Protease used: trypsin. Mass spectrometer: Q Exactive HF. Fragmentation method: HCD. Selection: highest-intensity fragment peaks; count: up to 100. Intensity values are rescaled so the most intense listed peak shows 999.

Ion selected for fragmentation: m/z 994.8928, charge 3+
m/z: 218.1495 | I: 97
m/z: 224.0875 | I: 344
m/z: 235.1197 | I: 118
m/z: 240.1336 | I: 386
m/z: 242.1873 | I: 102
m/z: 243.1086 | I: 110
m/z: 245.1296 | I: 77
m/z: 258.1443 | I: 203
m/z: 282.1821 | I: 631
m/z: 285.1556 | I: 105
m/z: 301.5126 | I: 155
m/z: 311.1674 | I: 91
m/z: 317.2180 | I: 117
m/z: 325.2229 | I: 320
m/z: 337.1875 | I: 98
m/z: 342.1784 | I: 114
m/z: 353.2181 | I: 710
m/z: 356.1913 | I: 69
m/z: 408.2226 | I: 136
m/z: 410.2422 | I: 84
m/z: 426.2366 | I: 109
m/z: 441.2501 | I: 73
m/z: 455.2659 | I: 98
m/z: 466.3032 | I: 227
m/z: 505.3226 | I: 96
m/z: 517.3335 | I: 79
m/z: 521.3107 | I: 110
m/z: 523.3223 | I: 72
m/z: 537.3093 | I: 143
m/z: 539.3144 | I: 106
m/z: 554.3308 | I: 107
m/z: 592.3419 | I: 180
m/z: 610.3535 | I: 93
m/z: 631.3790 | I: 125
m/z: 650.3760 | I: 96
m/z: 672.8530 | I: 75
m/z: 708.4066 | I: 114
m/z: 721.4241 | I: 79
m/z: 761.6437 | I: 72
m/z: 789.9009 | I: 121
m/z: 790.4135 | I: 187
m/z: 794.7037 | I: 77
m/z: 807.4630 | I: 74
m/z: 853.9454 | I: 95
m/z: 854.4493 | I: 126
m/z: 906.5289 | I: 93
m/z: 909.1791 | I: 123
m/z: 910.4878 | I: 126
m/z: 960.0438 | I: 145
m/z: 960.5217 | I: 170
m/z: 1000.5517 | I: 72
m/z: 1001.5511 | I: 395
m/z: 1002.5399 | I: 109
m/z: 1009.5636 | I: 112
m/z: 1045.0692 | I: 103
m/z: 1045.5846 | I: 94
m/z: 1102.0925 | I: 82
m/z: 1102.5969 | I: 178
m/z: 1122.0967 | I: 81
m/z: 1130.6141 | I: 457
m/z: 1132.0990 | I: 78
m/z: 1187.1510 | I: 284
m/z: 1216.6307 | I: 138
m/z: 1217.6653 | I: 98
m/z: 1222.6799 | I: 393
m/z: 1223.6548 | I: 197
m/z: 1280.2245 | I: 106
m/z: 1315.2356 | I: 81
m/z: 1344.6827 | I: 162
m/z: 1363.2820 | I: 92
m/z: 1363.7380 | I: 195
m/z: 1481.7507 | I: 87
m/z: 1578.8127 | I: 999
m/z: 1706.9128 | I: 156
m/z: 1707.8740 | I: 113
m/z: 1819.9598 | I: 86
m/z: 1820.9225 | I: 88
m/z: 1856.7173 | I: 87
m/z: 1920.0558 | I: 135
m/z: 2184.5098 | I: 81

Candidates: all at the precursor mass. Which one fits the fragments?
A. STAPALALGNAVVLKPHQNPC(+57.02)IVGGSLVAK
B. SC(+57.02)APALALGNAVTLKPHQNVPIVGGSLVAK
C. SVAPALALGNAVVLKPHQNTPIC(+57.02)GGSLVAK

Option C, SVAPALALGNAVVLKPHQNTPIC(+57.02)GGSLVAK. Series b and y, matched ions: 4 for A, 4 for B and 28 for C.

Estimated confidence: 99%
Peak assignments: 1578.8127 y15 | 353.2181 int APAL | 282.1821 int PAL | 1130.6141 y22++ | 1001.5511 y10 | 1222.6799 y24++ | 240.1336 b3-H2O | 1187.1510 y23++ | 466.3032 int PALAL | 258.1443 b3 | 592.3419 b7-H2O | 1102.5969 y11 | 1344.6827 y13 | 1706.9128 y16 | 960.0438 y18++ | 1216.6307 y12 | 408.2226 b5-H2O | 854.4493 y16++ isotope | 910.4878 y17++ | 631.3790 y7 | 909.1791 y27+++ | 789.9009 y15++ | 235.1197 int PH | 317.2180 y3 | 342.1784 int GNAV | 1009.5636 y19++ | 243.1086 int QN | 521.3107 b6-H2O | 426.2366 b5 | 539.3144 b6 | 285.1556 int LGN | 1045.0692 y20++ | 242.1873 int LK | 337.1875 b4-H2O | 218.1495 y2 | 853.9454 y16++ | 610.3535 b7 | 1363.2820 y27++ | 1481.7507 y14 | 1819.9598 y17 | 1102.0925 y21++ | 1122.0967 y22-NH3++ | 517.3335 y5 | 672.8530 y13++ | 523.3223 int PALALG | 1000.5517 y19-H2O++ | 356.1913 int ALGN